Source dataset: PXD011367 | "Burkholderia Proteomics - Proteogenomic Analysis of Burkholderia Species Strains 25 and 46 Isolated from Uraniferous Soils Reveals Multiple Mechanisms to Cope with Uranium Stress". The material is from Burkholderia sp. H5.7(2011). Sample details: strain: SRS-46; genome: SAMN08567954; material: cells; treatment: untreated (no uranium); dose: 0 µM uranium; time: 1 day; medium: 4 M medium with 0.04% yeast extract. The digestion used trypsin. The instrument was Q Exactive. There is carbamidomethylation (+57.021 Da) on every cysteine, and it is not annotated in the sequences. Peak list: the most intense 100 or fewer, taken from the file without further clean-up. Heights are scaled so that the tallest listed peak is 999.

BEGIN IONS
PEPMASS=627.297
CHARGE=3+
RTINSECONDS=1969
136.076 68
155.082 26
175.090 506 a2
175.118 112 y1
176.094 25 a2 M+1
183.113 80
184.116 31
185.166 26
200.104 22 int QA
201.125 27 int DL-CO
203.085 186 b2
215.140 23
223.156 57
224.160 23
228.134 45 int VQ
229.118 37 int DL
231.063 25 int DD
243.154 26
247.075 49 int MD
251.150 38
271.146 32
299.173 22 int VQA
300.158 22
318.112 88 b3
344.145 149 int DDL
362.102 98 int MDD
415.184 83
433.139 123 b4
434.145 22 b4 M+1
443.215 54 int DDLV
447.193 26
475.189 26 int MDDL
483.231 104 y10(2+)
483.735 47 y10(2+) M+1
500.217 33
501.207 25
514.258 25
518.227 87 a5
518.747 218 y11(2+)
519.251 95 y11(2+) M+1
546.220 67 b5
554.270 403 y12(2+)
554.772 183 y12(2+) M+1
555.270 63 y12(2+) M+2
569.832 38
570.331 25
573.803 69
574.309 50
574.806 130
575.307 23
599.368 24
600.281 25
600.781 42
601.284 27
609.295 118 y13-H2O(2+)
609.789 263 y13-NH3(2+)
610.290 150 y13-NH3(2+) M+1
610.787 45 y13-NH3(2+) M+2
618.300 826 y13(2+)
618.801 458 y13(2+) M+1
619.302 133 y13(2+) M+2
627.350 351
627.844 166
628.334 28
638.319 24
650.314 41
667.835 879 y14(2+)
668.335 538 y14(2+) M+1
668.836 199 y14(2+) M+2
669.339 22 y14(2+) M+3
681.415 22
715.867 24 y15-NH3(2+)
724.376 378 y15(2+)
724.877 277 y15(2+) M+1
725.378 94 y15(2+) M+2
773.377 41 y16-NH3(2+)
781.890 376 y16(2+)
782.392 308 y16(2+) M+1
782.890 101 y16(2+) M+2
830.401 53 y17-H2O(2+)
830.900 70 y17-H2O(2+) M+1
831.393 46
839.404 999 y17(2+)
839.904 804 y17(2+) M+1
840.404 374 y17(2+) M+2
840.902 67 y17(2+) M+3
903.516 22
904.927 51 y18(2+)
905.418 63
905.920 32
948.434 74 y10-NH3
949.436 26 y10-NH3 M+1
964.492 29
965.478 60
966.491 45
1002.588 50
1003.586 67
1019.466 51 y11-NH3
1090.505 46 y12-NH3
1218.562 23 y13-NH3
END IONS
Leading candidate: AMDDLVQAAGGGSTSGMRR
P(correct): 0.99
Modifications: none
Molecular formula: C73H126N26O28S2
Calculated mass: 1878.8676 Da
Matched intensity: 83%
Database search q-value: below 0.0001
Order taken from the database: G10-R18